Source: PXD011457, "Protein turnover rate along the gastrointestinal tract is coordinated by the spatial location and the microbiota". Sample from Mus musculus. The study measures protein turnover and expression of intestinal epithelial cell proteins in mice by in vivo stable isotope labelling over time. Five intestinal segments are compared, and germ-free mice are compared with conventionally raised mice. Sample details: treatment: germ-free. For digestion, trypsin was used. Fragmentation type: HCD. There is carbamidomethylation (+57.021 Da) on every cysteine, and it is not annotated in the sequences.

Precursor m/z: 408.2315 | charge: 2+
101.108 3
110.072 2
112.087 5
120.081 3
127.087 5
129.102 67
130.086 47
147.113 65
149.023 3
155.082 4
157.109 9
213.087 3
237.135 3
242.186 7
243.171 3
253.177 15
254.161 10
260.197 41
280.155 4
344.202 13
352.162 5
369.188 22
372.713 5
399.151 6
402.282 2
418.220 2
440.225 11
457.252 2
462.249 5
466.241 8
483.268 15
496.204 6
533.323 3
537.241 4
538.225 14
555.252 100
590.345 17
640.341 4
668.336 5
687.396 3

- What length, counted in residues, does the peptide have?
  8 residues in total.

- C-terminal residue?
  Lysine, written K.

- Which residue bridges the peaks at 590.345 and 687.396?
  For a gap of 97.051, the match is proline (P), with residue mass 97.053.

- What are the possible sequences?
  AGPGMVRK 0.99

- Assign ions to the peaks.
  147.113 y1 +K; 402.282 y3 +VR; 533.323 y4 +M; 590.345 y5 +G; 687.396 y6 +P; 344.202 y6 2+; 372.713 y7 2+ +G; 129.102 y1-H2O; 130.086 y1-NH3; 101.108 imm K; 112.087 imm R-NH3

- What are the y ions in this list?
  y1, y3, y4, y5, y6 and y7.

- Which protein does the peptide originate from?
  Microtubule-associated protein RP/EB family member 1 (Mapre1, Q61166), residues 175 to 182.

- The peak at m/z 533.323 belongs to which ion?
  The m/z 533.323 peak is y4, meaning the last 4 residues (MVRK), charge 1+.